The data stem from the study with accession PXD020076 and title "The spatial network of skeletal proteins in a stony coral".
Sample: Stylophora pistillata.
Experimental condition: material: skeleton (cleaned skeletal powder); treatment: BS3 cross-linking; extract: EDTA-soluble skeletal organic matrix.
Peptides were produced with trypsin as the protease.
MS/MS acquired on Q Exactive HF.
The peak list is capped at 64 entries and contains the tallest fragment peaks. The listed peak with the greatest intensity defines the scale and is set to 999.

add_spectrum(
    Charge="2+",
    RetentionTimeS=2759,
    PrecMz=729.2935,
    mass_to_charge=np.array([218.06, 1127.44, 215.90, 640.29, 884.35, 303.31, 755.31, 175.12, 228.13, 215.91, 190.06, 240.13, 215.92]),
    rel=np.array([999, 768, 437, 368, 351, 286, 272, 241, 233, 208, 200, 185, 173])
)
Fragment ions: 175.12 = y1, 190.06 = a2, 218.06 = b2, 228.13 = LN internal, 640.29 = y5, 755.31 = y6, 884.35 = y7, 1127.44 = y9
Top candidate: GC(cam)LNEEDC(cam)AAYR
Estimated probability: 0.99
Mods: carbamidomethylation on C2 and carbamidomethylation on C8 | Chemical formula: C57H88N18O23S2 | Calculated mass: 1456.5711 Da | Precursor mass error: +0.9 ppm | Bonds covered: 6 of 11 | From protein: UPAR/Ly6 domain-containing protein (AWC38_SpisGene16937, A0A2B4RQ49) | Position in protein: 71-82 | Measured neutral mass: 1456.572 Da